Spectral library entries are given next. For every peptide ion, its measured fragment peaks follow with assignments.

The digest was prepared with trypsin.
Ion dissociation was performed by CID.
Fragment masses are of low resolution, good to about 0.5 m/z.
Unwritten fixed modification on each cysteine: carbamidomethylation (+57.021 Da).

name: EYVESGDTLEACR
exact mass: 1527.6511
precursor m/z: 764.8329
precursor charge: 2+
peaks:
374.10 26 "b3-H2O"
392.13 13 "b3"
401.28 13
406.13 33 "y3"
505.13 18 "y9^2"
535.15 57 "y4"
536.08 16 "y4 isotope"
573.02 13
618.49 22
619.17 14 "y11^2"
644.29 81
648.20 15 "y5"
668.30 13
711.36 15
728.32 24
729.26 19
733.36 17
737.34 21
739.03 18
743.14 32
746.20 45
747.12 100
748.09 39
749.21 36
755.77 52 "parent-H2O^2"
756.89 18
858.91 13
859.98 20
863.20 45 "b8-H2O"
864.27 17
921.30 27 "y8"
922.22 19 "y8 isotope"
958.34 19
959.32 14
966.42 15 "a9"
1008.38 37 "y9"
1009.37 34
1123.35 15 "b10"
1137.42 22 "y10"
1138.42 17 "y10 isotope"
$$$$
P(correct): 0.99